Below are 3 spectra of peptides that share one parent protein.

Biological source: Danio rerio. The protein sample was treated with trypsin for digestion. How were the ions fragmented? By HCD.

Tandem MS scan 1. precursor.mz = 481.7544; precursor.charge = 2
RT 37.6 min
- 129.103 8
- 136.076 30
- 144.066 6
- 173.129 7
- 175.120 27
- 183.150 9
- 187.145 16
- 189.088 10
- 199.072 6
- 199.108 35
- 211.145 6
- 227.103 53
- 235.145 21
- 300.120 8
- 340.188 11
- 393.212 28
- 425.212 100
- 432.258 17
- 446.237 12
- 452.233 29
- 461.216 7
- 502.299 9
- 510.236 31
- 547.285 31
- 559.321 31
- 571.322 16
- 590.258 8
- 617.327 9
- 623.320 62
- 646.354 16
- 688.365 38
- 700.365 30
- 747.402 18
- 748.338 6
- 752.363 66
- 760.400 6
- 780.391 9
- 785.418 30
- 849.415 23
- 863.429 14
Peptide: IPEITM[Oxidation]SR [confident, 99%]
Annotated peaks:
y(1) 175.12
y(4) 510.24
y(5) 623.32
y(6) 752.36
y(7) 849.42
y(7)++ 425.21
b(2) 211.15
b(3) 340.19
y(4)-CH4SO 446.24
y(5)-CH4SO 559.32
y(6)-CH4SO 688.37
y(7)-CH4SO 785.42
y(7)-CH4SO++ 393.21
a(2) 183.15

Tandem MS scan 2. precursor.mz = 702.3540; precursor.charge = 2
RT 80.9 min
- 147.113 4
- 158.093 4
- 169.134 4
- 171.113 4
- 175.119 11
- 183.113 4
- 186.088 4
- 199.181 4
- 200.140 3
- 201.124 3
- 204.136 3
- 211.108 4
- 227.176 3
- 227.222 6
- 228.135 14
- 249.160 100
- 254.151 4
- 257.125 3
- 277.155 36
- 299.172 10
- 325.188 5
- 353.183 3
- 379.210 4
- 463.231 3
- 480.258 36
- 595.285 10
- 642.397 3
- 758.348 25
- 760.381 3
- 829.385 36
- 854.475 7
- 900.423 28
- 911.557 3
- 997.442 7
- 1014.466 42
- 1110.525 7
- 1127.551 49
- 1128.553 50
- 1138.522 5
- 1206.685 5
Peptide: YILNAAYDTGFR [confident, 99%]
Annotated peaks:
y(1) 175.12
y(3) 379.21
y(4) 480.26
y(5) 595.29
y(6) 758.35
y(7) 829.39
y(8) 900.42
y(9) 1014.47
y(10) 1127.55
b(2) 277.16
y(1)-NH3 158.09
y(4)-NH3 463.23
y(9)-NH3 997.44
y(10)-NH3 1110.53
a(2) 249.16
internal-NA 186.09
internal-IL-CO 199.18
internal-LN-CO 200.14
internal-IL 227.18
internal-LN 228.14
internal-NAA 257.13
internal-LNA 299.17
y(10) isotope 1128.55

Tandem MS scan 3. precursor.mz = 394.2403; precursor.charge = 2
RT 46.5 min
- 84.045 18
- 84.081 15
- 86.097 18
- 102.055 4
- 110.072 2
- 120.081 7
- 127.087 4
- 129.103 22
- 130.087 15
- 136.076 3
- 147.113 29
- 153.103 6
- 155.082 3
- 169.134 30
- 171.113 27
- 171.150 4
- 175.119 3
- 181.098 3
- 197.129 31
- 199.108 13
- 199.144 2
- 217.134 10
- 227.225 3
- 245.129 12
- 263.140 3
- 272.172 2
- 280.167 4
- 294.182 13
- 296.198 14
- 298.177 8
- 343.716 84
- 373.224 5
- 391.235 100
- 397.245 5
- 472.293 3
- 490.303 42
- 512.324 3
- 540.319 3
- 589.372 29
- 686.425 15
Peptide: TPVVPFK [confident, 99%]
Annotated peaks:
y(1) 147.11
y(2) 294.18
y(3) 391.24
y(4) 490.30
y(5) 589.37
y(6) 686.43
y(6)++ 343.72
b(2) 199.11
b(3) 298.18
b(4) 397.25
y(1)-H2O 129.10
y(1)-NH3 130.09
y(3)-H2O 373.22
y(4)-H2O 472.29
b(2)-H2O 181.10
b(3)-H2O 280.17
a(2) 171.11
internal-PV-CO 169.13
internal-VV-CO 171.15
internal-PV 197.13
internal-VV 199.14
internal-PF-CO 217.13
internal-PF 245.13
internal-PVV 296.20
internal-PVVPF 540.32
Imm-K-NH3 84.08
Imm-F 120.08

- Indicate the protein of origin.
  Vitellogenin 4 precursor (vtg4, A0A8M1NAN4).

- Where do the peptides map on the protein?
  TPVVPFK (270-276), YILNAAYDTGFR (1277-1288), IPEITMSR (1317-1324).

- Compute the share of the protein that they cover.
  27 of 1358 residues, which is 2%.